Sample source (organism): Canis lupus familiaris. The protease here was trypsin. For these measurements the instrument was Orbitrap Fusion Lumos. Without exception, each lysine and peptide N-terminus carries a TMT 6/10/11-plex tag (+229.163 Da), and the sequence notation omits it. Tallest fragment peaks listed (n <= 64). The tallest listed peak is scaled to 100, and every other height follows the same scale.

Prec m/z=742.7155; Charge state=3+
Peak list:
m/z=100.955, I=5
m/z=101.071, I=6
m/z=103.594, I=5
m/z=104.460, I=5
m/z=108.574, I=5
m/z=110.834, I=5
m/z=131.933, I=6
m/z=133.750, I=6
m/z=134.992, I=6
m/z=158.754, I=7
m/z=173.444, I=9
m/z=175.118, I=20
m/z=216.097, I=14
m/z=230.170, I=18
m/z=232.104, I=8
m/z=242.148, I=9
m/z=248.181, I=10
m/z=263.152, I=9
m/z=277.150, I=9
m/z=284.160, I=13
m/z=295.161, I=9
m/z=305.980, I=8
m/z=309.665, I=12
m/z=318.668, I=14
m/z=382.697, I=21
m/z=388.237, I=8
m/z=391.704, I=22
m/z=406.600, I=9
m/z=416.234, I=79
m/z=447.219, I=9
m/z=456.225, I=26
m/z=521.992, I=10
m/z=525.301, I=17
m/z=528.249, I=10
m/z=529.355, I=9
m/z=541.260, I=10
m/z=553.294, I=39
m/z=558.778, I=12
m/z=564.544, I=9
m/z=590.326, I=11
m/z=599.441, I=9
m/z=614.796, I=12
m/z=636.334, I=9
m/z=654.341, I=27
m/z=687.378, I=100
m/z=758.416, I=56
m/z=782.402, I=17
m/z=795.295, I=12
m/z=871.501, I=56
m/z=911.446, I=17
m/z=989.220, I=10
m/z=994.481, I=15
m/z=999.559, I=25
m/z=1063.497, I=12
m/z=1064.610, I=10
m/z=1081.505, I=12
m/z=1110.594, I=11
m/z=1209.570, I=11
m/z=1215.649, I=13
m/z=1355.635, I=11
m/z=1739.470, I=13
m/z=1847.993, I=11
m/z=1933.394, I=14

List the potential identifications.
  AN[Deamidated]HTQETSQQLAPSVASAR, 98%

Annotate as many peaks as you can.
101.071 → Imm-Q
175.118 → y1
216.097 → internal SQ
230.170 → cleaved tag
242.148 → internal QL
277.150 → b3^2+
284.160 → internal PSV
318.668 → b4-18^2+
382.697 → b5-18^2+
388.237 → a2
391.704 → b5^2+
416.234 → b2
447.219 → b6-18^2+
456.225 → b6^2+
525.301 → a3
541.260 → b8-18^2+
553.294 → b3
590.326 → y6
636.334 → b4-18
654.341 → b4
687.378 → y7
758.416 → y8
782.402 → b5
871.501 → y9
911.446 → b6
994.481 → b7-18
999.559 → y10
1081.505 → b8-18
1110.594 → y11-17
1209.570 → b9-18
1355.635 → b10

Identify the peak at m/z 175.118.
m/z 175.118, ion y1, the last residue (R), charge 1+.

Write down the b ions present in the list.
b2, b3, b4, b5, b6 and b10.